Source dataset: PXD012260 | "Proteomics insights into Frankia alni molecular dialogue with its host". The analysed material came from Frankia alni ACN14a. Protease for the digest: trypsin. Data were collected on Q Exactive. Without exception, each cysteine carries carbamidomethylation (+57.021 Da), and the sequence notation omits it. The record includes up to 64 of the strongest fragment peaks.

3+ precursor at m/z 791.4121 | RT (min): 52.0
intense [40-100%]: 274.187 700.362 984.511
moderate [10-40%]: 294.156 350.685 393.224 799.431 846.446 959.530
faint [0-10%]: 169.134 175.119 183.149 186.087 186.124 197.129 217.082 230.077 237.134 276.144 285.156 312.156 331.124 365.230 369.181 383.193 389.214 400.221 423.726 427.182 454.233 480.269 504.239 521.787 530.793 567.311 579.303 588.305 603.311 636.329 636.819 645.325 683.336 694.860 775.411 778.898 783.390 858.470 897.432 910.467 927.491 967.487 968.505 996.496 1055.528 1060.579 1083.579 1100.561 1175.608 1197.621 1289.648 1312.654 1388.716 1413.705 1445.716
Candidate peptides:
1) GVHVPLGDALTDNVGQVPVDDVR (prob. 99%)
Molecular formula: C102H166N30O35
Mass error: +0.5 ppm
Intensity explained: 91%
Cleavages seen: 17 of 22
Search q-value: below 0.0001
Protein match: DUF2993 domain-containing protein (FRAAL1579, Q0RQE1)
Precursor neutral mass: 2371.214 Da
Residues the ladder does not order: G1-H3, P5-D8
Matched peaks: 175.119 y1; 274.187 y2; 389.214 y3; 504.239 y4; 603.311 y5; 700.362 y6; 350.685 y6++; 799.431 y7; 400.221 y7++; 927.491 y8; 984.511 y9; 1083.579 y10; 1197.621 y11; 1312.654 y12; 1413.705 y13; 294.156 b3; 393.224 b4; 775.411 b8; 846.446 b9; 423.726 b9++; 959.530 b10; 480.269 b10++; 1060.579 b11; 530.793 b11++; 1175.608 b12; 588.305 b12++; 1289.648 b13; 645.325 b13++; 1388.716 b14; 694.860 b14++; 683.336 y6-NH3; 910.467 y8-NH3; 967.487 y9-NH3; 276.144 b3-H2O; 521.787 b11-H2O++; 579.303 b12-H2O++; 636.819 b13-NH3++; 365.230 a4; 169.134 internal VP-CO; 186.087 internal GQ; 197.129 internal VP; 217.082 internal TD; 230.077 internal DN; 237.134 internal VH; 285.156 internal VGQ; 312.156 internal PVD; 331.124 internal TDN; 383.193 internal PLGD; 427.182 internal PVDD; 567.311 internal PLGDAL